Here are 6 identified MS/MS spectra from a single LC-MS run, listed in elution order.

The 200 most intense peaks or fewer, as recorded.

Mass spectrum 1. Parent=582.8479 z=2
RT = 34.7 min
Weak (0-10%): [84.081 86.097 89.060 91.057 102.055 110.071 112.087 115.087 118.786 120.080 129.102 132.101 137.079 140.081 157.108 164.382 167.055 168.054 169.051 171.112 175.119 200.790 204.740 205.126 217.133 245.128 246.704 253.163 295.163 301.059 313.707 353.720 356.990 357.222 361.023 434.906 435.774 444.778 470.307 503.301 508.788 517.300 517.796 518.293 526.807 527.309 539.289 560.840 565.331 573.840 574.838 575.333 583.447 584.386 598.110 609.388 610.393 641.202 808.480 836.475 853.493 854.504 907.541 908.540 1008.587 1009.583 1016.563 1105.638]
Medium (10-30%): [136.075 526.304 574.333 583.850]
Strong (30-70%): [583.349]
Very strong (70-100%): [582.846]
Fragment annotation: 132.10 = y1 +L | 295.16 = y2 +Y | 539.29 = y4 +PF | 808.48 = y6 +IR | 907.54 = y7 +V | 1008.59 = y8 +T | 357.22 = b3 +RTV | 470.31 = b4 +I | 313.71 = b5++ +R | 435.77 = b7++ +PF | 517.30 = b8++ +Y | 609.39 = b5-NH3 | 353.72 = b6-NH3++ | 853.49 = b7-NH3 | 1016.56 = b8-NH3 | 508.79 = b8-NH3++ | 573.84 = precursor-H2O++ | 574.33 = precursor-NH3++ | 582.85 = precursor++ | 217.13 = int PF-CO | 245.13 = int PF | 86.10 = L/I immonium | 112.09 = R-NH3 immonium | 120.08 = F immonium | 136.08 = Y immonium | 137.08 = Y immonium iso1 | 574.84 = precursor-NH3++ iso1 | 583.35 = precursor++ iso1 | 583.85 = precursor++ iso2 | 610.39 = b5-NH3 iso1 | 854.50 = b7-NH3 iso1 | 908.54 = y7 iso1 | 1009.58 = y8 iso1
Candidate: RTVIRPFYL
Estimated probability: 99%
Runners-up: none close
Molecular formula: C56H89N15O12; Precursor error: -0.2 ppm; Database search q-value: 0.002; Organism: Homo sapiens

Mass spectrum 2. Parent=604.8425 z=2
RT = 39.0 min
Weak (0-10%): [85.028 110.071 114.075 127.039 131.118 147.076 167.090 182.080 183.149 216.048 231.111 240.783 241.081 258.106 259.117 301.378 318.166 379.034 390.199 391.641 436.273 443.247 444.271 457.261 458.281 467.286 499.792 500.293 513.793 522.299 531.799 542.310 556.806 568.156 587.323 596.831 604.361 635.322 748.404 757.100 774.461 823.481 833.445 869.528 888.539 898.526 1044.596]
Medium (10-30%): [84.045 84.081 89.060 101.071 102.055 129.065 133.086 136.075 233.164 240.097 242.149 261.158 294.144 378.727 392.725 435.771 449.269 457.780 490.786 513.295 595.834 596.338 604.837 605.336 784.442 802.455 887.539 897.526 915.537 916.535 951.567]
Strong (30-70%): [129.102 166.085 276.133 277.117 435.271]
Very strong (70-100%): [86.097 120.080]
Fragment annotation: 166.09 = y1 +F | 294.14 = y2 +Q | 823.48 = y6 | 951.57 = y7 +K | 258.11 = b2 +EQ | 542.31 = b4 +KR | 802.46 = b6 +LF | 915.54 = b7 +L | 522.30 = b8++ +Q | 276.13 = y2-H2O | 277.12 = y2-NH3 | 390.20 = y3-NH3 | 531.80 = y8-NH3++ | 240.10 = b2-H2O | 241.08 = b2-NH3 | 784.44 = b6-H2O | 392.73 = b6-H2O++ | 897.53 = b7-H2O | 449.27 = b7-H2O++ | 513.30 = b8-H2O++ | 102.06 = a1 | 774.46 = a6 | 887.54 = a7 | 595.83 = precursor-H2O++ | 604.84 = precursor++ | 233.16 = int LF-CO | 242.15 = int LQ | 261.16 = int LF | 84.05 = E-H2O immonium | 84.08 = K-NH3 immonium | 86.10 = L/I immonium | 101.07 = Q immonium | 120.08 = F immonium | 167.09 = y1 iso1 | 513.79 = b8-H2O++ iso1 | 596.34 = precursor-H2O++ iso1 | 605.34 = precursor++ iso1 | 888.54 = a7 iso1 | 898.53 = b7-H2O iso1 | 916.54 = b7 iso1
Candidate: EQKRLFLQF
Estimated probability: 99%
Runners-up: none close
Molecular formula: C57H89N15O14; Precursor error: -0.7 ppm; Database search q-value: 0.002; Organism: Homo sapiens

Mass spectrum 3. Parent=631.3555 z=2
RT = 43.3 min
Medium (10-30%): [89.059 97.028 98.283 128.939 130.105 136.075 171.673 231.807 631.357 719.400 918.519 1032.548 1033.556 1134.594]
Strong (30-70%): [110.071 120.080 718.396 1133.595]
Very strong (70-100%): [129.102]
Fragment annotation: 718.40 = y5 | 918.52 = y7 +SL | 1032.55 = y8 +N | 1133.60 = y9 +T | 631.36 = precursor++ | 120.08 = F immonium | 719.40 = y5 iso1 | 1033.56 = y8 iso1 | 1134.59 = y9 iso1
Candidate: KTNSLPLRFW
Estimated probability: 90%
Runners-up: none close
Molecular formula: C60H92N16O14; Precursor error: -1.1 ppm; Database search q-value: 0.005

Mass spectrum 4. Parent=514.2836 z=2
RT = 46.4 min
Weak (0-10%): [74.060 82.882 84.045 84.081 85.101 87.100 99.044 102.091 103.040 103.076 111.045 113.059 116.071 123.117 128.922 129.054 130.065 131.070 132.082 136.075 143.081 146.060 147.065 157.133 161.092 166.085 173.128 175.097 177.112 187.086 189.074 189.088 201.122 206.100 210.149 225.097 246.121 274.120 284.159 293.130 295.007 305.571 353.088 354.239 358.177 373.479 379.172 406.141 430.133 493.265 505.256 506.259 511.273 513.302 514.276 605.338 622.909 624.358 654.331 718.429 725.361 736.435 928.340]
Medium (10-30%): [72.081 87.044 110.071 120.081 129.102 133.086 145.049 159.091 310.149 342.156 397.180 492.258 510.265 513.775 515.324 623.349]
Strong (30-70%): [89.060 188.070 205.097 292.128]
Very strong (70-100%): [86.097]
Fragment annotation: 205.10 = y1 +W | 292.13 = y2 +S | 310.15 = b3 +TAH | 397.18 = b4 +S | 510.27 = b5 +I | 623.35 = b6 +L | 736.44 = b7 +I | 187.09 = y1-H2O | 274.12 = y2-H2O | 379.17 = b4-H2O | 492.26 = b5-H2O | 605.34 = b6-H2O | 718.43 = b7-H2O | 74.06 = a1 | 173.13 = int SI-CO | 201.12 = int SI | 225.10 = int HS | 86.10 = L/I immonium | 110.07 = H immonium | 159.09 = W immonium | 87.10 = L/I immonium iso1 | 206.10 = y1 iso1 | 293.13 = y2 iso1 | 493.27 = b5-H2O iso1 | 511.27 = b5 iso1 | 624.36 = b6 iso1
Candidate: TAHSILISW
Estimated probability: 99%
Runners-up: none close
Molecular formula: C48H74N12O13; Precursor error: +2.7 ppm; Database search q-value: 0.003; Organism: Homo sapiens

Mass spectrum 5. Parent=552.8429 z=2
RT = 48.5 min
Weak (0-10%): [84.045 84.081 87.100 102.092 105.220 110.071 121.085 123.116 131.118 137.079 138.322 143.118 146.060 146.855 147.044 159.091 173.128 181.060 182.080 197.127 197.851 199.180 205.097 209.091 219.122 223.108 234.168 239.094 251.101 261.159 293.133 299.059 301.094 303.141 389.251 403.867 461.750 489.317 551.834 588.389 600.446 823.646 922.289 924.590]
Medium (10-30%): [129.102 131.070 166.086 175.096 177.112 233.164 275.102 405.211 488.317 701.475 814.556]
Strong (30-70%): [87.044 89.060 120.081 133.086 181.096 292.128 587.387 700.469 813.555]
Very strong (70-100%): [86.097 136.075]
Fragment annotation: 389.25 = y3 +TRL | 488.32 = y4 +V | 587.39 = y5 +V | 700.47 = y6 +L | 813.56 = y7 +I | 292.13 = b2 +YQ | 405.21 = b3 +I | 924.59 = y8-NH3 | 275.10 = b2-NH3 | 84.05 = Q-NH3 immonium | 86.10 = L/I immonium | 136.08 = Y immonium | 87.10 = L/I immonium iso1 | 137.08 = Y immonium iso1 | 293.13 = b2 iso1 | 489.32 = y4 iso1 | 588.39 = y5 iso1 | 701.48 = y6 iso1 | 814.56 = y7 iso1
Candidate: YQILVVTRL
Estimated probability: 99%
Runners-up: none close
Molecular formula: C52H89N13O13; Precursor error: +0.9 ppm; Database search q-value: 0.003; Organism: Homo sapiens

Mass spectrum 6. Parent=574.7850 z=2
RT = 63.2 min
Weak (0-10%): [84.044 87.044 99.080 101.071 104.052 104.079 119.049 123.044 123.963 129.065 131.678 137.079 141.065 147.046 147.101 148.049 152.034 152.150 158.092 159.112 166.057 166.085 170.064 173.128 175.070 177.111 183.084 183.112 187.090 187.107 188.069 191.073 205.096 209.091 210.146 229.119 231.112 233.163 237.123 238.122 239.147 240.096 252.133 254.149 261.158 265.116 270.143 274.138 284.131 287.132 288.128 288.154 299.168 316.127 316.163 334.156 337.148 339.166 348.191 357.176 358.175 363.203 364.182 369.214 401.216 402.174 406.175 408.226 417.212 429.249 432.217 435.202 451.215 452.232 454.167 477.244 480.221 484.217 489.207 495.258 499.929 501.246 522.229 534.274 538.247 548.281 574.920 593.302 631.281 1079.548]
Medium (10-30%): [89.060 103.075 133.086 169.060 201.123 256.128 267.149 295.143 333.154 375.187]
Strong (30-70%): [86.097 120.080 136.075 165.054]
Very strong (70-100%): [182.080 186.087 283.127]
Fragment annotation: 182.08 = y1 +Y | 283.13 = y2 +T | 186.09 = b2 +GQ | 333.15 = b3 +F | 480.22 = b4 +F | 593.30 = b5 +L | 265.12 = y2-H2O | 364.18 = y3-H2O | 451.22 = y4-H2O | 538.25 = y5-H2O | 169.06 = b2-NH3 | 316.13 = b3-NH3 | 158.09 = a2 | 159.11 = int SV-CO | 173.13 = int LS-CO | 175.07 = int SS | 183.11 = int LS-H2O | 187.11 = int SV | 201.12 = int LS | 233.16 = int FL-CO | 256.13 = int SSV-H2O | 261.16 = int FL | 267.15 = int FF-CO | 270.14 = int LSS-H2O | 274.14 = int SSV | 288.15 = int LSS | 295.14 = int FF | 348.19 = int FLS | 375.19 = int SSVT | 408.23 = int FFL | 495.26 = int FFLS | 84.04 = Q-NH3 immonium | 86.10 = L/I immonium | 101.07 = Q immonium | 120.08 = F immonium | 136.08 = Y immonium | 137.08 = Y immonium iso1 | 170.06 = b2-NH3 iso1 | 183.08 = y1 iso1 | 187.09 = b2 iso1 | 284.13 = y2 iso1 | 334.16 = b3 iso1
Candidate: GQFFLSSVTY
Estimated probability: 99%
Runners-up: none close
Molecular formula: C55H77N11O16; Precursor error: +0.4 ppm; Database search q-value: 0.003; Organism: Homo sapiens

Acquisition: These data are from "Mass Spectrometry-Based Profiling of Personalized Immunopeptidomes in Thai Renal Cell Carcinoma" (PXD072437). The origin of the sample is Homo sapiens. Tissue pulverised and lysed; HLA class I complexes immunopurified with W6/32 antibody on Protein G; peptides eluted in 10% acetic acid; offline RP-HPLC into 11 pooled fractions; nano LC-MS/MS on Q Exactive, label-free. Conditions of this sample: material: kidney tumour tissue; clinical group: renal cell carcinoma; extract: HLA class I immunopeptides (W6/32 immunoprecipitation); fraction: 7. Enzyme field: none; sample not digested. The mass spectrometer was Q Exactive HF.